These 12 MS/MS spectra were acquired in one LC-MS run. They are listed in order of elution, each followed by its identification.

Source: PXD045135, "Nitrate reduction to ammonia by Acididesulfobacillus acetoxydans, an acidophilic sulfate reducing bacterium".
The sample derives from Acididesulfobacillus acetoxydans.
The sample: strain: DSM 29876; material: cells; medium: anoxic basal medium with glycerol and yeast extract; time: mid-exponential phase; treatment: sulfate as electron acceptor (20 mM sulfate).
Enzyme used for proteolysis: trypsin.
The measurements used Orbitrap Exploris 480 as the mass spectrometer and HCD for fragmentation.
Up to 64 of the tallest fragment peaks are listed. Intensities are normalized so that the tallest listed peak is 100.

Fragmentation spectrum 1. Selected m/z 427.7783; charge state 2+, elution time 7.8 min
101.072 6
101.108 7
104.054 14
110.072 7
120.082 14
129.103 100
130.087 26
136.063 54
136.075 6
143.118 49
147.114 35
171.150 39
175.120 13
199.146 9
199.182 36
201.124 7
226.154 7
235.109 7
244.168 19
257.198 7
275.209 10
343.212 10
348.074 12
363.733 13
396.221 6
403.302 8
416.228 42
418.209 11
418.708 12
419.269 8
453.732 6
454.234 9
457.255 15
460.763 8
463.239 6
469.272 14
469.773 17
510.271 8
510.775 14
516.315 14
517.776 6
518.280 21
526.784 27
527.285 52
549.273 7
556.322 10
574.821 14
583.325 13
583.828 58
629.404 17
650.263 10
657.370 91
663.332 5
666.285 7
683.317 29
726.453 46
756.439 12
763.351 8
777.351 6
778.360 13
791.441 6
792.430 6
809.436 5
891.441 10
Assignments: 101.108 a1 | 175.120 y1 | 226.154 b2 | 363.733 y6++ | 419.269 prec-NH3++ | 516.315 y4 | 629.404 y5 | 726.453 y6
Potential peptides:
1) KPLIVER | 90%
Another precursor seems to contribute: VVTVNPAR (2+), giving 199.146 b2 | 343.212 y3 | 457.255 y4 | 556.322 y5 | 657.370 y6 | 756.439 y7

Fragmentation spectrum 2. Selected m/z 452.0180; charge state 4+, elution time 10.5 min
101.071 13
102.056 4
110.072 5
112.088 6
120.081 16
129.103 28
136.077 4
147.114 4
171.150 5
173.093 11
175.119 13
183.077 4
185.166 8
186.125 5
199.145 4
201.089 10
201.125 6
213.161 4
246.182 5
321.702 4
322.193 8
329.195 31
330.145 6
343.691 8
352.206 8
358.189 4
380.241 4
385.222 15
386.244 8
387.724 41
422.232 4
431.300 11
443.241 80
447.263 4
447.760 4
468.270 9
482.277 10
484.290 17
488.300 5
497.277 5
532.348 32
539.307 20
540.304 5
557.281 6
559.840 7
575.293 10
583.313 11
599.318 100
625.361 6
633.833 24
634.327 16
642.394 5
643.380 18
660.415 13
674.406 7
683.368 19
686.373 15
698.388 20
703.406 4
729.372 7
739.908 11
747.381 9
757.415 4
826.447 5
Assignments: 110.072 Imm-H | 112.088 Imm-R-NH3 | 175.119 y1 | 447.760 prec-NH3++++ | 482.277 y8++ | 583.313 y10++ | 633.833 y11++ | 683.368 y12++ | 739.908 y13++
Potential peptides:
1) KVVIVTSDHTRPLPSR | 90%

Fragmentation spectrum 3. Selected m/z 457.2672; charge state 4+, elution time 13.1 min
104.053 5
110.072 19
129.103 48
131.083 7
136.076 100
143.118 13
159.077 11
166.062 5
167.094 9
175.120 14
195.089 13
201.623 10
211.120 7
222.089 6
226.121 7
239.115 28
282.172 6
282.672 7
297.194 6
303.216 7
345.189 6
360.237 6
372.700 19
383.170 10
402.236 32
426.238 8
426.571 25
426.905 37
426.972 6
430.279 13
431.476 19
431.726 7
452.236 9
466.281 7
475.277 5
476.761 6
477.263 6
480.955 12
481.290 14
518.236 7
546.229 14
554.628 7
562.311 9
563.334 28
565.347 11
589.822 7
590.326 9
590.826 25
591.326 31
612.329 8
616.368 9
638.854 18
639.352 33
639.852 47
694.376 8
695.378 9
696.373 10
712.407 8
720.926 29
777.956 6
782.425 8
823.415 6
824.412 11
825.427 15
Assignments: 129.103 y1-H2O | 131.083 a2 | 159.077 b2 | 201.623 y4++ | 402.236 y4 | 480.955 y13+++ | 481.290 y13+++ M+1 | 616.368 y6 | 712.407 y13-NH3++ | 720.926 y13++ | 777.956 y14++
Potential peptides:
1) TGLNPQTKEKITIPASK | 90%
Another precursor seems to contribute: THSGYPGGLKEMPYKR (4+), giving 175.120 y1 | 239.115 b2 | 303.216 y2 | 383.170 b4 | 466.281 y3 | 563.334 y4 | 694.376 y5 | 823.415 y6

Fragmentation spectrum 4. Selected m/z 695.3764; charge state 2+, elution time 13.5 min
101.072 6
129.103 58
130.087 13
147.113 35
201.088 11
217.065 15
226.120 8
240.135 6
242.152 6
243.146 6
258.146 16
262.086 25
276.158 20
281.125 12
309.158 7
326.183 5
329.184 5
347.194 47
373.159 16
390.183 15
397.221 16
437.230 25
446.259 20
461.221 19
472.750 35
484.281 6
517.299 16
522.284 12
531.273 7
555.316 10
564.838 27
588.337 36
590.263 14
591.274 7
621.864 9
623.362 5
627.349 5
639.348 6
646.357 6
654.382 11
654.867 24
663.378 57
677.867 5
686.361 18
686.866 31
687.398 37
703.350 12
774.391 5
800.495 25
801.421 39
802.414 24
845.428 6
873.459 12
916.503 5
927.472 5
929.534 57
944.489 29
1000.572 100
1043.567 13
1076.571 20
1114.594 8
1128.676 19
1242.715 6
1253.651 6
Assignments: 129.103 y1-H2O | 130.087 y1-NH3 | 147.113 y1 | 201.088 internal AE | 242.152 internal VAA | 243.146 internal NK | 258.146 y2-H2O | 262.086 b2 | 276.158 y2 | 326.183 b3-CH4SO | 329.184 y3-H2O | 347.194 y3 | 373.159 b3-NH3 | 390.183 b3 | 397.221 b4-CH4SO | 437.230 b8++ | 446.259 y4 | 461.221 b4 | 472.750 b9++ | 517.299 y5 | 522.284 b10++ | 564.838 y11++ | 588.337 y6 | 590.263 b5 | 621.864 y12++ | 639.348 b6-CH4SO | 663.378 prec-CH4SO++ | 686.361 prec-H2O++ | 686.866 prec-NH3++ | 687.398 y7 | 703.350 b6 | 800.495 y8 | 802.414 b7 | 873.459 b8 | 927.472 b9-NH3 | 929.534 y9 | 944.489 b9 | 1000.572 y10 | 1043.567 b10 | 1114.594 b11 | 1128.676 y11 | 1242.715 y12
Potential peptides:
1) M[+15.9949]NKAELVAAVAEK | 99%

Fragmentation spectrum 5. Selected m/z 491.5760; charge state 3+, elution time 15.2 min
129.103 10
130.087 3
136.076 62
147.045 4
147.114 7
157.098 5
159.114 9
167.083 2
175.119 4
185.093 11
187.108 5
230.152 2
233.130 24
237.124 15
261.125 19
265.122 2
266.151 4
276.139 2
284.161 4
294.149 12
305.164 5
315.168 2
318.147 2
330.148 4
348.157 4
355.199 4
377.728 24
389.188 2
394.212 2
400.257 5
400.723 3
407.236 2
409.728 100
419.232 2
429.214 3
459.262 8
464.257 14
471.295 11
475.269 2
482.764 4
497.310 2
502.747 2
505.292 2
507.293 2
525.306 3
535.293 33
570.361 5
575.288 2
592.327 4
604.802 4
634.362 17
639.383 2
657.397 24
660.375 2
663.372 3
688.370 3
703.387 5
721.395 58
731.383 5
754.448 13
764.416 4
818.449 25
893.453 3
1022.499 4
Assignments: 129.103 y1-H2O | 130.087 y1-NH3 | 136.076 Imm-Y | 147.114 y1 | 237.124 a2 | 265.122 b2 | 502.747 y9-H2O++ | 505.292 y4 | 575.288 y5-NH3 | 592.327 y5 | 604.802 y11++ | 663.372 y6 | 764.416 y7 | 893.453 y8 | 1022.499 y9
Potential peptides:
1) TYSVEETASAMRK | 99%
Another precursor seems to contribute: YPSVAGIM[+15.9949]K (2+), giving 261.125 b2 | 294.149 y2 | 348.157 b3 | 407.236 y3 | 464.257 y4 | 535.293 y5 | 634.362 y6 | 688.370 b7 | 721.395 y7 | 818.449 y8

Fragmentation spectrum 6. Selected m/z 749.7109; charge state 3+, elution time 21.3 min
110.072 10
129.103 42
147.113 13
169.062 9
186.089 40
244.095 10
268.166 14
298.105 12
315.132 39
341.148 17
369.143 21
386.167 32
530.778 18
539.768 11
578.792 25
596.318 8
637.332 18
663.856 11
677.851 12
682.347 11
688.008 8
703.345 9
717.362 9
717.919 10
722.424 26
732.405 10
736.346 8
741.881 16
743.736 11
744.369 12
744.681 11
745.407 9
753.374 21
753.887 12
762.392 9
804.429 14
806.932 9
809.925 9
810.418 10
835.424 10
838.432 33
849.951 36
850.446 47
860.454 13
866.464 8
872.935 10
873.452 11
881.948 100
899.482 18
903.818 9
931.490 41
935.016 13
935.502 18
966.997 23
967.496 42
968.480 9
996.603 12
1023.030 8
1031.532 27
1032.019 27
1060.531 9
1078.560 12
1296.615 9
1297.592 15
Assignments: 129.103 y1-H2O | 147.113 y1 | 169.062 b2-NH3 | 186.089 b2 | 244.095 internal NE | 268.166 internal PLG | 298.105 b3-NH3 | 315.132 b3 | 369.143 b4-NH3 | 386.167 b4 | 530.778 y9++ | 744.369 y13-H2O++ | 753.374 y13++ | 809.925 y14++ | 838.432 y15++ | 849.951 y16-CH4SO++ | 850.446 y16-CH4SO++ M+1 | 872.935 y16-H2O++ | 881.948 y16++ | 899.482 y17-CH4SO++ | 931.490 y17++ | 966.997 y18++ | 967.496 y18++ M+1 | 968.480 b19-H2O++ | 1031.532 y19++ | 1060.531 y9
Potential peptides:
1) ANEAVSGLSSRDPLGDIDRM[+15.9949]K | 90%

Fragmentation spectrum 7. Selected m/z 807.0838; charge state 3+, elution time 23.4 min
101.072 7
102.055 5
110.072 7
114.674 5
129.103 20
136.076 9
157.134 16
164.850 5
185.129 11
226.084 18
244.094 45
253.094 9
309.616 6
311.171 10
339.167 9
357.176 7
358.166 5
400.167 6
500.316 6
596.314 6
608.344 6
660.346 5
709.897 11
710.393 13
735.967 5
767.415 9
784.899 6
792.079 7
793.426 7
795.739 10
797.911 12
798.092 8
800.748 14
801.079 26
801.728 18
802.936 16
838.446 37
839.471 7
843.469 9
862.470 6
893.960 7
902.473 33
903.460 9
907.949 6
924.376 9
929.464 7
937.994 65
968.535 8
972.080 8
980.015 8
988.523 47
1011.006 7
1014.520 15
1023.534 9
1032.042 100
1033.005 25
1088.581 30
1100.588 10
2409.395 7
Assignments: 101.072 Imm-Q | 102.055 a1 | 226.084 b2-H2O | 244.094 b2 | 339.167 b3-H2O | 357.176 b3 | 660.346 y11++ | 709.897 y12++ | 710.393 y12++ M+1 | 767.415 y13++ | 801.079 prec-H2O+++ | 802.936 y14++ | 838.446 y15++ | 893.960 y16-NH3++ | 902.473 y16++ | 929.464 y17-NH3++ | 937.994 y17++ | 980.015 y18-NH3++ | 988.523 y18++ | 1023.534 y19-NH3++ | 1032.042 y19++ | 1088.581 y20++
Potential peptides:
1) ENISTAQAADVMLDRKIETTGR | 90%

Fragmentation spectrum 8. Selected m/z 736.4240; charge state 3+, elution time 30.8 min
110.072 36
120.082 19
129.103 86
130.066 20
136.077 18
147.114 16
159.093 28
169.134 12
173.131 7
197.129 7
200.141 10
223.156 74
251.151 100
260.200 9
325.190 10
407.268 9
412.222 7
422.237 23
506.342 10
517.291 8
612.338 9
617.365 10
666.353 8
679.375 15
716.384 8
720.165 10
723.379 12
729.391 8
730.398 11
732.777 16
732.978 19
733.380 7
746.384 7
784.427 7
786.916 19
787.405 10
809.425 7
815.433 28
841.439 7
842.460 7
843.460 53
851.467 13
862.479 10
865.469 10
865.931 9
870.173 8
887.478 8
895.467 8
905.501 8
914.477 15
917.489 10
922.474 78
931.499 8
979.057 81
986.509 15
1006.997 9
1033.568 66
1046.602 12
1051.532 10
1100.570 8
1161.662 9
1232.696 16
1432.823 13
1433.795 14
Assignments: 110.072 Imm-H | 120.082 Imm-F | 129.103 y1-H2O | 147.114 y1 | 169.134 internal PV-CO | 197.129 internal PV | 200.141 internal AK | 223.156 a2 | 251.151 b2 | 260.200 y2 | 325.190 internal PVQ | 407.268 y3 | 412.222 internal PVQS | 506.342 y4 | 517.291 y9++ | 612.338 internal PVQSIS | 842.460 b16-H2O++ | 851.467 b16++ | 862.479 b8 | 979.057 y18++ | 1033.568 y9 | 1046.602 b10 | 1161.662 y10 | 1232.696 y11 | 1432.823 y13
Potential peptides:
1) HLPVQSISLAKPSLDDVFLK | 99%

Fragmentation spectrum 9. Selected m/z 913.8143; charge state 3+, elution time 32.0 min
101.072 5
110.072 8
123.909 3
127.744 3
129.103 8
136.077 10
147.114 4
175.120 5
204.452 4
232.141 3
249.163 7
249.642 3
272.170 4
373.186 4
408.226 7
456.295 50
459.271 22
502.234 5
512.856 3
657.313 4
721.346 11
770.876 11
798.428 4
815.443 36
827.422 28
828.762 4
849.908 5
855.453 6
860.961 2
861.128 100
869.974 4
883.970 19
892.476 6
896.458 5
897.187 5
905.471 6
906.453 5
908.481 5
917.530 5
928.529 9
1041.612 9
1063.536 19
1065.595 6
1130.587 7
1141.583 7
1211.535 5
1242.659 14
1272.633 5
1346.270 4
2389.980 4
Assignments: 101.072 Imm-Q | 136.077 Imm-Y | 175.120 y1 | 408.226 y7++ | 456.295 y4 | 815.443 y7 | 849.908 b15++ | 861.128 y22+++ | 906.453 b16++ | 928.529 y8 | 1041.612 y9 | 1242.659 y21++
Potential peptides:
1) ASPPQETSYRQPEQVLIPFDPALR | 90%

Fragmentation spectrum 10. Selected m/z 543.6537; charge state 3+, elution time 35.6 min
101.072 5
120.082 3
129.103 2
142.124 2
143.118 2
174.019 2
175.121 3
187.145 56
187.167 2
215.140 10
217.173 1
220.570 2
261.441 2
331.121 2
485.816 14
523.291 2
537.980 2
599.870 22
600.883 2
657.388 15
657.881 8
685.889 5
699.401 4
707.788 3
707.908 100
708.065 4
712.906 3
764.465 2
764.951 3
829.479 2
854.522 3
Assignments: 175.121 y1 | 187.145 a2 | 215.140 b2 | 485.816 y8++ | 537.980 prec-NH3+++ | 599.870 y10++ | 657.388 y11++ | 699.401 y12-NH3++ | 707.908 y12++ | 764.465 y13++ | 854.522 y7-NH3
Potential peptides:
1) TITDLDVLNRIISR | 90%

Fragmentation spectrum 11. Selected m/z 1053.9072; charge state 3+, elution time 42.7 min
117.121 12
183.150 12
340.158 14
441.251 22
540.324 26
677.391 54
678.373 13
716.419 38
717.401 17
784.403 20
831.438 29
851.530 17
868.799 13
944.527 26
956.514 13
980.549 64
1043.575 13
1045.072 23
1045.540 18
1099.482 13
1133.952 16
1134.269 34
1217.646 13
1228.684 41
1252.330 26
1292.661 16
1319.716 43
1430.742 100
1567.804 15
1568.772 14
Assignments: 716.419 y6 | 831.438 y7 | 944.527 y8 | 980.549 b9 | 1043.575 y9 | 1228.684 y11 | 1319.716 b12
Potential peptides:
1) TLARPQALEPNQPLSDTVGQVLDPIMSLR | 90%

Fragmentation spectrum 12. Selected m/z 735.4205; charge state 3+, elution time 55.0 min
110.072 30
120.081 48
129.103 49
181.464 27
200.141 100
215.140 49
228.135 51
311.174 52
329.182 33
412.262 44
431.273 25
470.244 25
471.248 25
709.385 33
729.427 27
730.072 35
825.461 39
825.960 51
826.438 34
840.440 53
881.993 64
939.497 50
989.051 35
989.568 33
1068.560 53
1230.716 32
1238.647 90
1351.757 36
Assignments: 110.072 Imm-H | 200.141 a2 | 215.140 internal IT | 228.135 b2 | 311.174 b3-H2O | 329.182 b3 | 470.244 y4 | 729.427 prec-H2O+++ | 825.461 y17++ | 825.960 y17++ M+1 | 840.440 y8 | 881.993 y18++ | 939.497 y9 | 989.051 y20++ | 1068.560 y10 | 1238.647 y12 | 1351.757 y13
Potential peptides:
1) NITIIGAGLIGLEVADALSHAR | 90%